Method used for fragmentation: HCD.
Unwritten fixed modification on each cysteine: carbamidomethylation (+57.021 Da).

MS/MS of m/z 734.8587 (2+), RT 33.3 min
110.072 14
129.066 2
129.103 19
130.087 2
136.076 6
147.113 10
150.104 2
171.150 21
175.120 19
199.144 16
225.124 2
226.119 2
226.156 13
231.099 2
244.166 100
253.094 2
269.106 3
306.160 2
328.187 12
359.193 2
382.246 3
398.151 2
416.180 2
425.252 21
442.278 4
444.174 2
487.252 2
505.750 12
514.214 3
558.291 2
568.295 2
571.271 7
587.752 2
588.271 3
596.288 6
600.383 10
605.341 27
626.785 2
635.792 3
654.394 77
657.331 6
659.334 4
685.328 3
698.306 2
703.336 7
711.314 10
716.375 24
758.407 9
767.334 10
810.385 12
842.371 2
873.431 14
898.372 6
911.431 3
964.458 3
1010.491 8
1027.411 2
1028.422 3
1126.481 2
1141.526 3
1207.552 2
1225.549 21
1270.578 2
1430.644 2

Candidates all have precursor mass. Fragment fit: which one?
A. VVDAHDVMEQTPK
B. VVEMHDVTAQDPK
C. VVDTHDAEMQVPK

VVEMHDVTAQDPK, labeled B.

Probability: 0.99
Peak assignments: 110.07 (immonium H), 129.10 (y1-H2O), 130.09 (y1-NH3), 147.11 (y1), 171.15 (a2), 199.14 (b2), 226.16 (y2-H2O), 244.17 (y2), 253.09 (int HD), 269.11 (int MH), 328.19 (b3), 359.19 (y3), 398.15 (int EMH), 416.18 (int TAQD), 487.25 (y4), 505.75 (y9 2+), 558.29 (y5), 568.30 (a5), 571.27 (y10 2+), 596.29 (b5), 626.79 (y11-H2O 2+), 635.79 (y11 2+), 659.33 (y6), 685.33 (y12 2+), 711.31 (b6), 758.41 (y7), 810.39 (b7), 873.43 (y8), 911.43 (b8), 964.46 (b9-H2O), 1010.49 (y9), 1141.53 (y10), 1207.55 (b11-H2O), 1225.55 (b11), 1270.58 (y11)